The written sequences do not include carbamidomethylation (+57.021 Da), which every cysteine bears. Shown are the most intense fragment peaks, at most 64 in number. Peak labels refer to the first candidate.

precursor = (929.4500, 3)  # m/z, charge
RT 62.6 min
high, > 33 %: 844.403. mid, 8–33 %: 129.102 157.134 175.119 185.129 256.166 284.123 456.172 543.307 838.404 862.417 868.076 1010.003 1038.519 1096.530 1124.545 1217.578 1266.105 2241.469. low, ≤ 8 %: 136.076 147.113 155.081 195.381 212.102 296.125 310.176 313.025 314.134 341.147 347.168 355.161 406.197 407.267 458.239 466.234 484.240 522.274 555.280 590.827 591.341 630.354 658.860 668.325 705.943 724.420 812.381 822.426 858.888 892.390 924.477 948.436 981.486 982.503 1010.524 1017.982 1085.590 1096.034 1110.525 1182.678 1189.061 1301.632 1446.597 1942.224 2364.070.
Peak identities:
- 155.081: PG internal
- 157.134: a2
- 175.119: y1
- 185.129: b2
- 256.166: b3
- 284.123: PGE internal
- 341.147: PGEG internal
- 355.161: APGE internal
- 456.172: PGEGD internal
- 543.307: y10++
- 630.354: y6
- 822.426: y15++
- 844.403: y26+++
- 924.477: y17++
- 981.486: y19++
- 1010.003: y20++
- 1038.519: y21++
- 1096.034: y22++
- 1096.530: y22++ isotope
- 1124.545: y23++
- 1189.061: y24++
- 1217.578: y25++
- 1266.105: y26++
- 1301.632: y27++
Candidates, best first: {"AIAPGEGDGGGGGFGSWLDGRLEALGVDR": 0.90}
Formula: C120H184N36O41
Error: -4.9 ppm
Source protein: Coiled-coil domain-containing protein 43 (CCDC43, Q96MW1)
Measured neutral mass: 2785.328 Da
Order not fixed by the main ion series: A1-I2, G13-F14, G15-D19, G20-E23, A24-D28

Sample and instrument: This sample is of Homo sapiens origin. Fragmented by HCD.